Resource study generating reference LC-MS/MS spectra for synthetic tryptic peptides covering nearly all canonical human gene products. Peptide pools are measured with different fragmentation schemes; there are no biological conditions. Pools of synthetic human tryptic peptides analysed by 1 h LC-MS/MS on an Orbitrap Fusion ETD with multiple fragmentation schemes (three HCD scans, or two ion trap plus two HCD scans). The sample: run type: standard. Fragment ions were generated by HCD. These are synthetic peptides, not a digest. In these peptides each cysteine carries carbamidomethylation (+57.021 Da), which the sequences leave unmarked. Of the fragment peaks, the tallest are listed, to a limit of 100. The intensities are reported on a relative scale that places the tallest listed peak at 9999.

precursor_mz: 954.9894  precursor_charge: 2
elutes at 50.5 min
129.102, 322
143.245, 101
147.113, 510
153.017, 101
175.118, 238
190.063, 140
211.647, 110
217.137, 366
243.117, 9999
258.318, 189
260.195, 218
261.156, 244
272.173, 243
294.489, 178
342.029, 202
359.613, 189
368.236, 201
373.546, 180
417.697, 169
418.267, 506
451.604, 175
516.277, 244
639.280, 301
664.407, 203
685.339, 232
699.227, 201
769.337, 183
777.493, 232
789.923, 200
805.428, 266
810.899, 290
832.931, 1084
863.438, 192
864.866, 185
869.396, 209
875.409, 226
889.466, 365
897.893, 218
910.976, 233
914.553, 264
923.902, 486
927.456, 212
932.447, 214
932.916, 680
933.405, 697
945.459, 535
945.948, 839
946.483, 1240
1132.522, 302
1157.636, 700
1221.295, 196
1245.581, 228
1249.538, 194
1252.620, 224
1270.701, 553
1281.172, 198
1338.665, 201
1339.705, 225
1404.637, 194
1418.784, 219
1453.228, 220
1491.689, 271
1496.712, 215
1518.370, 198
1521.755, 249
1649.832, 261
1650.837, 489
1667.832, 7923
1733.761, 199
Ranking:
1) MLSCFLNEHLFVSALK, 99%
Precursor error: +0.3 ppm
Intensity explained: 18%
Order not fixed by the main ion series: S3-F5, N7-E8, F11-V12, S13-A14
Annotated peaks:
mz,ion
946.483,parent-17(2+)
832.931,y14(2+)
1157.636,y10
1270.701,y11
147.113,y1
418.267,y4
217.137,a2
889.466,y15(2+)
129.102,y1-18
1491.689,b12
914.553,y8
777.493,y7
1245.581,b10
260.195,y2
664.407,y6